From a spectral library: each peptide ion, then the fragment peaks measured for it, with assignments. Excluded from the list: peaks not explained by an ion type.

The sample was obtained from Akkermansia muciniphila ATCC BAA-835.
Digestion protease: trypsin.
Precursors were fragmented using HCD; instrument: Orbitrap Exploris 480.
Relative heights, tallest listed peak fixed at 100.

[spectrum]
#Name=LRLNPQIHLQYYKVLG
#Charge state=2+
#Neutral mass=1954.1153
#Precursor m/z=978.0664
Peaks
1539.843: 9 [b12]
1376.781: 10 [b11]
1348.787: 4 [a11]
1213.717: 17 [b10]
1120.615: 7 [y9]
1085.658: 18 [b9]
1057.662: 5 [a9]
972.574: 16 [b8]
969.553: 7 [precursor-NH3++]
969.062: 4 [precursor-H2O++]
940.549: 67 [b15++]
884.008: 100 [b14++]
875.002: 77 [b14-H2O++]
835.513: 26 [b7]
834.472: 81 [b13++]
825.959: 5 [b13-NH3++]
807.520: 10 [a7]
770.425: 39 [b12++]
722.432: 6 [b6]
688.893: 51 [b11++]
607.361: 39 [b10++]
579.350: 5 [y5]
554.298: 4 [internal YYKV]
543.333: 9 [b9++]
497.319: 11 [b4]
486.790: 10 [b8++]
416.286: 11 [y4]
292.167: 6 [internal YK]
Confidence: 99%